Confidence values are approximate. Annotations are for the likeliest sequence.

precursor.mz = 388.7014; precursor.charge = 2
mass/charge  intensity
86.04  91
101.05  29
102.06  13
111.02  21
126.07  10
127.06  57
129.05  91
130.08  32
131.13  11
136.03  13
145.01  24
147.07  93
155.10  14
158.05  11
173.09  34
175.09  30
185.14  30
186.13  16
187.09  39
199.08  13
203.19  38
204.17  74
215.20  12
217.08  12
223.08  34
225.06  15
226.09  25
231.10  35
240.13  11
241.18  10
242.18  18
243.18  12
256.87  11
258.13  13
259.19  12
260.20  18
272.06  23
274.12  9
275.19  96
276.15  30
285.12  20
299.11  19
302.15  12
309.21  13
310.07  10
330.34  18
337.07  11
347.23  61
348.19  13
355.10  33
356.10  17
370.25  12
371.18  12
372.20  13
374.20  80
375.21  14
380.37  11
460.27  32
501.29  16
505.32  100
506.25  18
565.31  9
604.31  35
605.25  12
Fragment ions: y1 +K 147.07; y2 +G 204.17; y3 +A 275.19; y4 +V 374.20; y5 +M 505.32; y6 +V 604.31; b2 +GD 173.09; b3 +V 272.06; y1-H2O 129.05; y3-NH3 258.13; b2-H2O 155.10; a2 145.01; y4 13C 375.21; y5 13C 506.25; y6 13C 605.25
Suggested sequence: GDVMVAGK
Conf.: confident
Could also be: -
Modifications: none
Elemental formula: C32H57N9O11S
Theoretical neutral mass: 775.3898 Da
Mass error: -2.0 ppm
Intensity explained: 41%
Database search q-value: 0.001
Protein match: 3-isopropylmalate dehydratase small subunit (leuD, B8I4G1)
Protein's organism: Ruminiclostridium cellulolyticum
Observed mass: 775.388 Da
Residues whose order the peaks leave open: G1-D2

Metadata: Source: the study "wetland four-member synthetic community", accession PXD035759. Recorded for this sample: organism: Ruminiclostridium cellulolyticum + Desulfovibrio vulgaris + Methanospirillum hungatei + Methanosaeta concilii; strain: H10 + Hildenborough + JF-1 + GP6; material: cells (quad-culture cell pellet); medium: modified VM medium with 10 g/L cellulose. The digest was prepared with trypsin. Setup: LTQ Orbitrap Elite, HCD. MS2 resolution: low (0.5 m/z tolerance).